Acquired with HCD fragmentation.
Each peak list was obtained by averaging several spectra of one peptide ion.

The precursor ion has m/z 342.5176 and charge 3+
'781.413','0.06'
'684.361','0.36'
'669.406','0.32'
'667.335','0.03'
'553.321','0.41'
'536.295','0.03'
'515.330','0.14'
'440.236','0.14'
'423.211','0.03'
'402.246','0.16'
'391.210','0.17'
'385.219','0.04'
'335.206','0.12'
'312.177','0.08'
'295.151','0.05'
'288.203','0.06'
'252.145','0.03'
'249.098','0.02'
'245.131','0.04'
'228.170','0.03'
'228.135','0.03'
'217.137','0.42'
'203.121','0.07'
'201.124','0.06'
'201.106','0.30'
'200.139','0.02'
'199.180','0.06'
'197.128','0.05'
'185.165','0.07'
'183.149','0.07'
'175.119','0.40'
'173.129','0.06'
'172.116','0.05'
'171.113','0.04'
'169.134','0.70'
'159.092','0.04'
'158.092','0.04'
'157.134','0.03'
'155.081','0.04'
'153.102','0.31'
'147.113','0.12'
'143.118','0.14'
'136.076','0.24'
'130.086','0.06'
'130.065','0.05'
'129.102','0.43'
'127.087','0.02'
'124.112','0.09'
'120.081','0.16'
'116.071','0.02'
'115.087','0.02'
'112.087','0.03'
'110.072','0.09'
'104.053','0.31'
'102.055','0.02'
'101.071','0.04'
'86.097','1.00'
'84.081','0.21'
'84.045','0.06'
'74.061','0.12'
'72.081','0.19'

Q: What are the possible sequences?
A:
#1 IMPMLQHR [0.99]

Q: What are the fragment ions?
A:
| m/z | ion |
|---|---|
| 175.119 | y1 |
| 312.177 | y2 |
| 440.236 | y3 |
| 553.321 | y4 |
| 684.361 | y5 |
| 781.413 | y6 |
| 391.210 | y6++ |
| 245.131 | b2 |
| 158.092 | y1-NH3 |
| 295.151 | y2-NH3 |
| 423.211 | y3-NH3 |
| 536.295 | y4-NH3 |
| 667.335 | y5-NH3 |
| 217.137 | a2 |
| 84.045 | immonium Q-NH3 |
| 86.097 | immonium L/I |
| 101.071 | immonium Q |
| 104.053 | immonium M |
| 110.072 | immonium H |
| 112.087 | immonium R-NH3 |

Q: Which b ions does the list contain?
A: b2.

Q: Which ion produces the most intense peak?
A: The peak at m/z 86.097 comes from immonium L/I, that is, the immonium ion of leucine or isoleucine.

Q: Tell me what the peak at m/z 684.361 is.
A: m/z 684.361 is identified as y5, representing the last 5 residues (MLQHR), charge 1+.